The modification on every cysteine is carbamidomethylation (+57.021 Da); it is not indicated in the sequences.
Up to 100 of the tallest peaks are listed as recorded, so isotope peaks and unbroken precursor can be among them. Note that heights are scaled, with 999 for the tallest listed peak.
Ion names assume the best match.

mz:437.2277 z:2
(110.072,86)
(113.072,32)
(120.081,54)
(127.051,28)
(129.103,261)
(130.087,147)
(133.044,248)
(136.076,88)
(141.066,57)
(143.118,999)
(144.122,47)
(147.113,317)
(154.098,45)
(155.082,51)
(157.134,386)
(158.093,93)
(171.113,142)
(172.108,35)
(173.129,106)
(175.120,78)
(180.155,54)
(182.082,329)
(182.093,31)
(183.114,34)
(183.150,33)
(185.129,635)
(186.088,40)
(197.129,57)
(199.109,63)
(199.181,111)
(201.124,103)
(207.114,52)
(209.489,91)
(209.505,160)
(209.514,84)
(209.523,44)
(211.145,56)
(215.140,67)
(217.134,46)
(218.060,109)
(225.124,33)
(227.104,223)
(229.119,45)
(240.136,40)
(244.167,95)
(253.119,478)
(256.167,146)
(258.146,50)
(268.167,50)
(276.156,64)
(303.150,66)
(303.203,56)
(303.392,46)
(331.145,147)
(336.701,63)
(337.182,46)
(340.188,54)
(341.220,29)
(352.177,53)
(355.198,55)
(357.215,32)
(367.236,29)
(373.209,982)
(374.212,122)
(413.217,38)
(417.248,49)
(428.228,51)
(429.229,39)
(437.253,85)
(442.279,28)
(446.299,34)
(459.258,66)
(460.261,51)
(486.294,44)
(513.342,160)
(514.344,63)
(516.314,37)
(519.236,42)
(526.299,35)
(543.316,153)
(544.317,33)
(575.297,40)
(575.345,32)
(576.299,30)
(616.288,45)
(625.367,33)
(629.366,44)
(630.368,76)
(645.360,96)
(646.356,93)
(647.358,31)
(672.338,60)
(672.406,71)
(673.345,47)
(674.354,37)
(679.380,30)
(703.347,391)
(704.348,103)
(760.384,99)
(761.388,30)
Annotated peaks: 147.113 = y1 +K, 276.156 = y2 +E, 373.209 = y3 +P, 486.294 = y4 +I, 543.316 = y5 +G, 703.347 = y6 +C, 352.177 = y6²⁺, 171.113 = b2 +GI, 331.145 = b3 +C, 129.103 = y1-H2O, 130.087 = y1-NH3, 258.146 = y2-H2O, 355.198 = y3-H2O, 143.118 = a2, 303.150 = a3, 428.228 = prec-H2O²⁺, 268.167 = internal GIP, 340.188 = internal IPE, 133.044 = imm C(cam), 144.122 = a2+i, 374.212 = y3+i, 544.317 = y5+i, 704.348 = y6+i
Peptide: GICGIPEK
Probability: 0.90
Modifications: only the fixed ones | Chemical formula: C37H64N10O12S | Precursor mass error: -2.0 ppm | Explained intensity: 42% | Neutral mass: 872.441 Da

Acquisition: Sample: Drosophila melanogaster. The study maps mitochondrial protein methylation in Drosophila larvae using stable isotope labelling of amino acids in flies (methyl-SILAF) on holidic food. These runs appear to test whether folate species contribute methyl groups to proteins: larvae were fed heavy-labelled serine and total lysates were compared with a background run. The peptides come from proteins digested with trypsin. The peptide ions were fragmented by HCD.